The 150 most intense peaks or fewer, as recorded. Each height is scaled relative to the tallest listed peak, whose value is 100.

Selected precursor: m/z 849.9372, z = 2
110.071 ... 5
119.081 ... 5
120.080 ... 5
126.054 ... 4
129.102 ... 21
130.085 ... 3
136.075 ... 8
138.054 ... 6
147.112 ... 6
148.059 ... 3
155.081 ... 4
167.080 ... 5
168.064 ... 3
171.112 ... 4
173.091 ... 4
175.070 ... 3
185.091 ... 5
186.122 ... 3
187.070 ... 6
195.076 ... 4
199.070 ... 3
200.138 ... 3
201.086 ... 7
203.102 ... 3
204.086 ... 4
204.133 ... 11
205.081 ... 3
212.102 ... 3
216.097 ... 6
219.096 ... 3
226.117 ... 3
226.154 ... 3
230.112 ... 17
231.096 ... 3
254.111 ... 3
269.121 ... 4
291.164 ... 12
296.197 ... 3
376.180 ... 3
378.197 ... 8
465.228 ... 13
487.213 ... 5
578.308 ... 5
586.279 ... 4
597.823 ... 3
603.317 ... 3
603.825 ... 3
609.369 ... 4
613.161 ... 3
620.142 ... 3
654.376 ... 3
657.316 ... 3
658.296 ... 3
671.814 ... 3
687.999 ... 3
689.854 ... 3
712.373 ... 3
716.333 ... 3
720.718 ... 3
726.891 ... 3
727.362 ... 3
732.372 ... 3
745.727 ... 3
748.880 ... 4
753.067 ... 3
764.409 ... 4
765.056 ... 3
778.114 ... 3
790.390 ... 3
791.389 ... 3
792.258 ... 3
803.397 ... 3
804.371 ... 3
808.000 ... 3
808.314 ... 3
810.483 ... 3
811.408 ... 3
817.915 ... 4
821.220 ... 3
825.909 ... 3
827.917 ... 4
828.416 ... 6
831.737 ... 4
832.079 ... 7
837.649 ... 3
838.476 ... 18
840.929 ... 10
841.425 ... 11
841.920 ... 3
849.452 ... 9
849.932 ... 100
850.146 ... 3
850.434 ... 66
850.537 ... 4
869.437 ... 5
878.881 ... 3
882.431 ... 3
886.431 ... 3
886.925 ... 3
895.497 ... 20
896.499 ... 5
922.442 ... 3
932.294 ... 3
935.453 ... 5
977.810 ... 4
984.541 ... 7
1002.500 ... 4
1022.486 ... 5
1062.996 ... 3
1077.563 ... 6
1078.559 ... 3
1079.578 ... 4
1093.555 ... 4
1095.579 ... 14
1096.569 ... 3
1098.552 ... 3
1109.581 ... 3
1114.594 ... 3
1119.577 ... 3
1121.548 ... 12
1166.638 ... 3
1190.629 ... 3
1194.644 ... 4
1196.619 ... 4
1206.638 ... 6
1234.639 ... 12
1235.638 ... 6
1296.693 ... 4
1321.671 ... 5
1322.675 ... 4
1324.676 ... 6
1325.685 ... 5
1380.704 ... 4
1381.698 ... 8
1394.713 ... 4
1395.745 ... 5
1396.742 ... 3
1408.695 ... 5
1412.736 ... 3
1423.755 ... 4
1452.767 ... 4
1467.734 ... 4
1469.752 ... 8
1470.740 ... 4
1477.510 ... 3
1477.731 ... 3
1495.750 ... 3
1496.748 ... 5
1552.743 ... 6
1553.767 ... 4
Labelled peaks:
| m/z | ion |
|---|---|
| 147.11 | y1 |
| 204.13 | y2 |
| 291.16 | y3 |
| 378.20 | y4 |
| 465.23 | y5 |
| 578.31 | y6 |
| 764.41 | y8 |
| 1496.75 | y14 |
| 748.88 | y14++ |
| 203.10 | b2 |
| 935.45 | b8 |
| 1022.49 | b9 |
| 1121.55 | b10 |
| 1234.64 | b11 |
| 1321.67 | b12 |
| 1408.70 | b13 |
| 1495.75 | b14 |
| 1552.74 | b15 |
| 129.10 | y1-H2O |
| 130.09 | y1-NH3 |
| 186.12 | y2-H2O |
| 790.39 | y15-H2O++ |
| 185.09 | b2-H2O |
| 1477.73 | b14-H2O |
| 1093.56 | a10 |
| 1206.64 | a11 |
| 1380.70 | a13 |
| 1467.73 | a14 |
| 840.93 | precursor-H2O++ |
| 841.43 | precursor-NH3++ |
| 849.93 | precursor++ |
| 136.08 | imm. Y |
| 841.92 | precursor-NH3++ isotope |
| 850.43 | precursor++ isotope |
| 1235.64 | b11 isotope |
| 1322.68 | b12 isotope |
Top hit: TTGNYRIESVLSSSGK (high)
Molecular formula: C71H119N21O27
Precursor error: +0.8 ppm
Matched intensity: 45%
Protein: Ganglioside GM2 activator (GM2A, P17900)
Protein positions: 164-179
Taxon: Homo sapiens
Neutral mass: 1697.860 Da
Probable co-eluting peptide: TQPIRIEPSSSQVAEG (2+, m/z 849.94): y2 205.08, b2 230.11, b7 838.48, b10 1109.58, b11 1196.62, b12 1324.68, y14 1469.75

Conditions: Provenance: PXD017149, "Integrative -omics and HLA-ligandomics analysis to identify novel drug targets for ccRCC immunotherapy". Biological source: Homo sapiens. The spectra come from peptides that were not subjected to protease digestion. MS/MS on LTQ Orbitrap, fragmentation by HCD.